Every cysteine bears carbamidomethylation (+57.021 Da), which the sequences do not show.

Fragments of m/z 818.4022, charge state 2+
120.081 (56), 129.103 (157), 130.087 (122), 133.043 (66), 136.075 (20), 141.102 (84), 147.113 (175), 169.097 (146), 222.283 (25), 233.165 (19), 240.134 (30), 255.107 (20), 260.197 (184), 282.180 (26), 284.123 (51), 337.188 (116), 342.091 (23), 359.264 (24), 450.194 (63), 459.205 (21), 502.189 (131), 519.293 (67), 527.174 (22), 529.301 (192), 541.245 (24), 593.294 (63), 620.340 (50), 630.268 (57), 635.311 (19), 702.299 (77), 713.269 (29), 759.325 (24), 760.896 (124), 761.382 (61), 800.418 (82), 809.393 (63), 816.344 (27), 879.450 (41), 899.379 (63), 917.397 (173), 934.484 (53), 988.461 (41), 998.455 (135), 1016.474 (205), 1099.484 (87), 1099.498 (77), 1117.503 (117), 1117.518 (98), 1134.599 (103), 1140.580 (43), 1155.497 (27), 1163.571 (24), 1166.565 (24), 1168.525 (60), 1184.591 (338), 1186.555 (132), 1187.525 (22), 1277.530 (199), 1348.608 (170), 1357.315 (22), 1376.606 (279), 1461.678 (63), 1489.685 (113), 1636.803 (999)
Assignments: y1-H2O at 129.103, y1-NH3 at 130.087, imm(C(cam)) at 133.043, y1 at 147.113, b2-NH3 at 255.107, y2 at 260.197, y3 at 359.264, b9-H2O++ at 450.194, b9++ at 459.205, b4 at 502.189, y4 at 519.293, y5 at 620.340, b12-H2O++ at 630.268, b6 at 702.299, b7 at 759.325, y14++ at 760.896, precursor-H2O++ at 809.393, b8 at 816.344, b9-H2O at 899.379, b9 at 917.397, a10 at 988.461, b10-H2O at 998.455, b10 at 1016.474, b11-H2O at 1099.498, b11 at 1117.518, y11 at 1134.599, b12 at 1277.530, a13 at 1348.608, b13 at 1376.606, b14 at 1489.685
Top candidate: DRDDSIGGTVTCVIK, 0.99
Modifications: only the fixed ones
Molecular formula: C66H114N20O26S
Calculated mass: 1634.7934 Da
Precursor mass error: -2.2 ppm
Bonds covered: 11 of 14
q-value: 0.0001
Source protein: Chorismate synthase (BJF96_g3934, A0A2J8CJ60)
Order taken from the database: R2-D4, S5-I6

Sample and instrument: The sample is from Verticillium dahliae JR2. Experimental condition: strain: JR2; material: mycelium; medium: potato dextrose medium; time: 72 h growth; extract: GFP-Trap affinity pull-down. The peptides result from digestion with trypsin. Acquisition was done on Q Exactive HF. Fragment m/z values are singly charged equivalents where a charge could be assigned, and as recorded otherwise.